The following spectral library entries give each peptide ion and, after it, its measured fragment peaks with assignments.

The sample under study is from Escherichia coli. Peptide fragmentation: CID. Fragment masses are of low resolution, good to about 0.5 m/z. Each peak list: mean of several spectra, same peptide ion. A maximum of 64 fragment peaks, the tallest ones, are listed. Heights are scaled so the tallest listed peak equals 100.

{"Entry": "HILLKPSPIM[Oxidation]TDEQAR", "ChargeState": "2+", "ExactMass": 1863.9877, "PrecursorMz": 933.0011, "ions": [[328.30, 2.7], [346.20, 15.3, "b3-H2O"], [347.30, 2.0], [364.30, 7.9, "b3"], [374.20, 2.6, "y3"], [449.30, 2.5, "a4"], [477.30, 14.5, "b4"], [478.50, 2.6], [503.40, 8.0, "y4"], [504.40, 1.5, "y4 M+1"], [605.40, 8.8, "b5"], [631.10, 2.6, "y11^2"], [662.90, 1.4], [695.10, 5.6, "y12^2"], [719.90, 1.3], [751.50, 1.5], [775.80, 3.0], [776.50, 4.0], [789.50, 1.3, "b7"], [808.00, 13.4, "y14^2"], [832.60, 2.6], [865.00, 4.8], [884.20, 2.5], [892.50, 3.4], [893.10, 2.4], [900.10, 1.6], [901.30, 93.6], [902.40, 3.1], [904.00, 1.5], [915.30, 3.3], [916.00, 2.3], [918.10, 2.2], [1012.60, 1.5], [1076.60, 3.5, "y9"], [1099.60, 1.3], [1145.80, 1.4], [1163.60, 2.4, "y10"], [1164.80, 1.4], [1196.60, 36.8], [1197.70, 15.9], [1231.60, 1.3], [1242.40, 4.4], [1243.60, 1.6], [1260.60, 100.0, "y11"], [1261.60, 41.2, "y11 M+1"], [1299.20, 2.1], [1299.90, 1.8], [1324.80, 3.7], [1325.80, 1.4], [1362.70, 3.9, "b12"], [1363.80, 1.4, "b12 M+1"], [1388.70, 12.1, "y12"], [1389.60, 6.6, "y12 M+1"], [1428.40, 1.3], [1437.60, 2.4], [1491.60, 1.8], [1492.70, 1.6], [1501.80, 5.3, "y13"], [1502.80, 2.0, "y13 M+1"], [1550.80, 1.4], [1595.90, 1.5], [1597.40, 1.6], [1615.80, 1.8], [1690.70, 1.6]]}
Posterior probability: 0.99

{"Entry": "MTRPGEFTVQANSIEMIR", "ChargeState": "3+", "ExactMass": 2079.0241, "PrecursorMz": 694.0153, "ions": [[389.30, 7.8, "b3"], [419.30, 14.6, "y3"], [460.80, 9.4, "b8^2"], [496.70, 8.4], [501.40, 37.2, "b9-H2O^2"], [510.50, 44.3, "b9^2"], [511.40, 15.9], [513.80, 14.6], [522.40, 15.7], [531.30, 11.2, "y9^2 or y4-NH3"], [548.30, 48.9, "y4"], [549.30, 11.2, "y4 M+1"], [565.20, 17.7], [572.30, 6.9], [574.30, 59.4, "b10^2"], [575.10, 12.1], [601.00, 30.3, "b11-H2O^2"], [601.90, 6.8], [610.00, 100.0, "b11^2"], [611.00, 17.1], [631.50, 7.3, "y11^2"], [658.10, 10.9], [659.00, 9.9], [661.40, 51.3, "y5"], [662.30, 13.1, "y5 M+1"], [666.90, 19.4, "b12^2"], [667.40, 35.9], [710.50, 16.8, "b13^2"], [748.40, 23.8, "y6"], [749.40, 16.4], [758.00, 25.4, "b14-H2O^2"], [759.10, 12.0], [767.10, 31.5, "b14^2"], [768.50, 6.8], [831.50, 18.0, "b15^2"], [832.20, 11.3], [844.50, 9.8], [845.40, 14.4, "y7-NH3"], [846.70, 14.6, "y15^2"], [862.40, 62.0, "y7"], [863.40, 24.1, "y7 M+1"], [864.50, 9.7], [888.20, 13.6], [897.10, 17.2, "b16^2"], [898.10, 8.5], [902.50, 7.5, "b8-H2O"], [915.60, 9.3], [916.50, 19.9, "y8-NH3"], [917.50, 7.7, "y8-NH3 M+1"], [920.50, 22.2, "b8"], [921.40, 8.9, "b8 M+1"], [933.40, 39.6, "y8"], [934.50, 18.4, "y8 M+1"], [935.50, 9.0], [944.80, 27.5], [945.50, 14.1], [953.60, 53.0, "b17^2"], [954.50, 32.0], [1019.50, 29.3, "b9"], [1020.50, 9.3, "b9 M+1"], [1044.60, 14.7], [1061.50, 43.6, "y9"], [1062.50, 17.6, "y9 M+1"], [1147.40, 8.4]]}
Posterior probability: 0.99

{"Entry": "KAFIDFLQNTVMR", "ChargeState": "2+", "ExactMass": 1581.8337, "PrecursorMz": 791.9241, "ions": [[329.20, 6.7, "b3-H2O"], [460.20, 7.0, "b4"], [557.60, 5.7], [575.30, 11.8, "b5"], [620.40, 21.8, "y5"], [631.40, 8.0], [661.20, 4.8], [690.20, 8.2], [701.80, 5.1], [704.50, 5.1, "b6-H2O"], [705.90, 4.7], [711.80, 5.3], [722.40, 10.6, "b6"], [723.30, 4.7, "b6 M+1"], [724.20, 4.7], [731.40, 8.7, "y6-NH3"], [737.70, 4.4], [739.10, 5.2], [741.00, 5.6], [742.70, 8.5], [745.50, 14.4], [748.30, 51.2, "y6"], [748.90, 100.0], [750.20, 6.3], [751.30, 4.7], [754.90, 6.8], [757.30, 7.1], [762.50, 5.7], [764.50, 6.8], [835.50, 10.9, "b7"], [836.50, 7.0, "b7 M+1"], [840.50, 4.8], [861.40, 34.3, "y7"], [862.40, 14.2, "y7 M+1"], [916.00, 11.5], [920.60, 4.7], [926.60, 4.4], [927.60, 10.8], [930.20, 5.2], [934.00, 6.3], [935.20, 5.4], [943.90, 9.6], [946.10, 16.8], [963.50, 13.4, "b8"], [969.70, 13.0], [987.10, 6.0], [993.10, 21.4], [997.00, 5.5], [1005.60, 10.3], [1006.60, 4.6], [1008.40, 68.0, "y8"], [1009.50, 31.8, "y8 M+1"], [1019.80, 5.5], [1049.50, 8.4, "a9"], [1123.50, 64.3, "y9"], [1124.50, 27.2, "y9 M+1"], [1129.00, 6.5], [1178.40, 7.8, "b10"], [1236.70, 30.1, "y10"], [1237.70, 11.0, "y10 M+1"], [1383.50, 21.3, "y11"], [1384.90, 14.5], [1454.60, 18.4, "y12"], [1455.60, 8.9, "y12 M+1"]]}
Posterior probability: 0.99